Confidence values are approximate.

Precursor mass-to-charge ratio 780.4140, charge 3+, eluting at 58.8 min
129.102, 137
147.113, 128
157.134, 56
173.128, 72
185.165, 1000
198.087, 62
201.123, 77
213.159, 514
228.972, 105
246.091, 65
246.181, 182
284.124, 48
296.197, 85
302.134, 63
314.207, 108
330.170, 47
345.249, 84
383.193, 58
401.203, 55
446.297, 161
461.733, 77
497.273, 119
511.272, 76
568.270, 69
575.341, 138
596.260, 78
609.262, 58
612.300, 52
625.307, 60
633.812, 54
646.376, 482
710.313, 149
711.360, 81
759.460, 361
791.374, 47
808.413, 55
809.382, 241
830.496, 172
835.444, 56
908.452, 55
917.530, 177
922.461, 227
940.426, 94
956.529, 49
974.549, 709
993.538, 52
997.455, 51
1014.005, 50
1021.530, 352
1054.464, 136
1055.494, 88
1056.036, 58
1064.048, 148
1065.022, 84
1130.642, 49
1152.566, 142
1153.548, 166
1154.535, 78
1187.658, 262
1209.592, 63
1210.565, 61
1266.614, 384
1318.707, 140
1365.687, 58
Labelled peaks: y1 147.113, y2 246.181, y3 345.249, y3(2+) 173.128, y4 446.297, y5 575.341, y6 646.376, y7 759.460, y8 830.496, y9 917.530, y10 974.549, y12 1130.642, y13 1187.658, y14 1318.707, y21(2+) 1064.048, b2 213.159, b3 314.207, b7 808.413, b8 922.461, b8(2+) 461.733, b9 1021.530, b9(2+) 511.272, b10 1152.566, b11 1209.592, b12 1266.614, b12(2+) 633.812, b13 1365.687, y1-18 129.102, b3-18 296.197, b10-17(2+) 568.270, a2 185.165, a9 993.538, internal VT 201.123, internal MGG 246.091, internal AET-18 284.124, internal AET 302.134, internal AETV 401.203
Peptide matches:
1) IVTVEEHNVMGGVGSAIAETVVK	99%
Modified residues: none | Formula: C101H171N27O34S | Error: -0.0 ppm | Bonds covered: 18 of 22 | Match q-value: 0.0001 | Neutral mass: 2338.220 Da | Stretches of unproven order: I1-V2, V4-H7

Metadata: Proteins were subjected to digestion with trypsin. Instrument used: Orbitrap Exploris 480. Fragmentation used: HCD.